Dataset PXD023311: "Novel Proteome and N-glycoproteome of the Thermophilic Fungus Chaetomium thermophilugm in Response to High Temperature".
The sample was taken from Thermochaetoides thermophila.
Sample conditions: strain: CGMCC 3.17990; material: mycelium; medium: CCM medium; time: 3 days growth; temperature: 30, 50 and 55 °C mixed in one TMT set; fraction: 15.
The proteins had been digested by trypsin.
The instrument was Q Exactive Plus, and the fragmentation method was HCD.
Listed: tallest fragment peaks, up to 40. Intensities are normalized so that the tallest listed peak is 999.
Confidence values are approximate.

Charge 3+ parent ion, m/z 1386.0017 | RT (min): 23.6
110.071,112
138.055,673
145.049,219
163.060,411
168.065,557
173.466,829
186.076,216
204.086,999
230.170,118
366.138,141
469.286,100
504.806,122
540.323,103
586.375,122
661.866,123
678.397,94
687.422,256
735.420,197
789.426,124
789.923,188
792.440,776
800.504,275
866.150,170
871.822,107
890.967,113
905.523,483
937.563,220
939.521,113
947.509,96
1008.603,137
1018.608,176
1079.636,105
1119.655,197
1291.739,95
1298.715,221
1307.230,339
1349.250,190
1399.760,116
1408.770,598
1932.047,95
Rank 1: (tmt)-LSGVTIHAAN(HexNAc2Hex7)ETATILGGTNSK(tmt) picked at isotope +2, 0.90
Molecular formula: C165[13C]8H291N31[15N]2O82
Theoretical neutral mass: 4152.9824 Da
Bond coverage: 13 of 21
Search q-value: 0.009
Protein match: Putative FAD binding protein (CTHT_0046740, G0S9Q6)
Position in protein: 140-161
Observed mass: 4154.983 Da (M+2 peak)
Residues whose order the peaks leave open: L1-V4, N10-E11, T12-A13, T19-K22
Fragment ions:
immonium H 110.071
ox HexNAc fragment 138.055
ox HexNAc-2H2O 168.065
ox HexNAc-H2O 186.076
ox HexNAc 204.086
intact tag 230.170
ox HexHexNAc 366.138
b7^2+ 469.286
b8^2+ 504.806
b9^2+ 540.323
b4 586.375
b11^2+ 661.866
y4 678.397
b5 687.422
y5 735.420
b14-H2O^2+ 789.426
b14-NH3^2+ 789.923
y6 792.440
b6 800.504
Y0^3+ 871.822
y7 905.523
b7 937.563
Y1^3+ 939.521
b8 1008.603
y8 1018.608
b9 1079.636
y9 1119.655
y11 1291.739
Y0^2+ 1307.230
Y1^2+ 1408.770